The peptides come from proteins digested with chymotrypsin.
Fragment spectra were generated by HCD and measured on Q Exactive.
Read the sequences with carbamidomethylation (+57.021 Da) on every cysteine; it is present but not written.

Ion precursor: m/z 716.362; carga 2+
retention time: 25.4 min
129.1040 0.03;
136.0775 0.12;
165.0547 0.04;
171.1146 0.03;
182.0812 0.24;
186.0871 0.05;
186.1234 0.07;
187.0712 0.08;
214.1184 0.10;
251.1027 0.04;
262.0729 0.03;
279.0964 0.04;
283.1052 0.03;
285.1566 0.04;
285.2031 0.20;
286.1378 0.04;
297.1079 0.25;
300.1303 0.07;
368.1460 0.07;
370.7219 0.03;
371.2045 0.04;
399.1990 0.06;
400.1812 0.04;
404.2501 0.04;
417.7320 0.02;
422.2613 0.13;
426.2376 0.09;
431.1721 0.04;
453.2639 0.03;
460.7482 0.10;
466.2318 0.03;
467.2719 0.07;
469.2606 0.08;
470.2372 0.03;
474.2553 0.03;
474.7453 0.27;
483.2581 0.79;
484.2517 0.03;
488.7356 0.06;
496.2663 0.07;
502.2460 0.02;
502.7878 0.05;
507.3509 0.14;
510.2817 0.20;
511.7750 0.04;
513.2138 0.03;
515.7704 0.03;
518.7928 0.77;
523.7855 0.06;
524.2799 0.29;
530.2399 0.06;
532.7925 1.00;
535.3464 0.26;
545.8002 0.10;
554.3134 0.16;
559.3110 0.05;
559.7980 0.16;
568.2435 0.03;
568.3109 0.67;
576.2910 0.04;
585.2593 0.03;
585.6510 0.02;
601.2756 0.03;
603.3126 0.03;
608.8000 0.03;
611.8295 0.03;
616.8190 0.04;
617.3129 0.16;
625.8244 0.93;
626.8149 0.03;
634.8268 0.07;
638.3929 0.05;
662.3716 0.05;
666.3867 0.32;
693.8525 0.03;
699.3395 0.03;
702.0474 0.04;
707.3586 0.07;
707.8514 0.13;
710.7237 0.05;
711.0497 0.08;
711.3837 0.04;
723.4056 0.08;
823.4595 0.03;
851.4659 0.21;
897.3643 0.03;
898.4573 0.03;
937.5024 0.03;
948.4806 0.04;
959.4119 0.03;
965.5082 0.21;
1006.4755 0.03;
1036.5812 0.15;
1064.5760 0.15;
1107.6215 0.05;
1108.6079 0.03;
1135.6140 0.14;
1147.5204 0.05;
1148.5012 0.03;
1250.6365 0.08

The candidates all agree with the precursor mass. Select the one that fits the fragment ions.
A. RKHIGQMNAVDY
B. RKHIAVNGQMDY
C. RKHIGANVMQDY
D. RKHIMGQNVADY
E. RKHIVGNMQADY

Answer: D (RKHIMGQNVADY).

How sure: firm
Ion assignments:
| m/z | ion |
|---|---|
| 136.0775 | imm Y |
| 171.1146 | internal VA |
| 182.0812 | y(1) |
| 186.0871 | internal GQ |
| 186.1234 | internal NV-28 |
| 187.0712 | internal AD |
| 214.1184 | internal NV |
| 279.0964 | y(2)-18 |
| 285.1566 | internal NVA |
| 285.2031 | b(2) |
| 286.1378 | internal VAD |
| 297.1079 | y(2) |
| 300.1303 | internal GQN |
| 368.1460 | y(3) |
| 399.1990 | internal GQNV |
| 400.1812 | internal NVAD |
| 404.2501 | b(3)-18 |
| 422.2613 | b(3) |
| 426.2376 | b(7)(2+) |
| 431.1721 | internal MGQN |
| 474.2553 | b(8)-18(2+) |
| 474.7453 | b(8)-17(2+) |
| 483.2581 | b(8)(2+) |
| 507.3509 | a(4) |
| 510.2817 | internal KHIM |
| 523.7855 | b(9)-18(2+) |
| 524.2799 | b(9)-17(2+) |
| 532.7925 | b(9)(2+) |
| 535.3464 | b(4) |
| 559.3110 | b(10)-18(2+) |
| 559.7980 | b(10)-17(2+) |
| 568.3109 | b(10)(2+) |
| 616.8190 | b(11)-18(2+) |
| 617.3129 | b(11)-17(2+) |
| 625.8244 | b(11)(2+) |
| 638.3929 | a(5) |
| 666.3867 | b(5) |
| 707.3586 | precursor-18(2+) |
| 707.8514 | precursor-17(2+) |
| 723.4056 | b(6) |
| 851.4659 | b(7) |
| 948.4806 | b(8)-17 |
| 965.5082 | b(8) |
| 1036.5812 | a(9) |
| 1064.5760 | b(9) |
| 1107.6215 | a(10) |
| 1135.6140 | b(10) |
| 1147.5204 | y(10) |
| 1250.6365 | b(11) |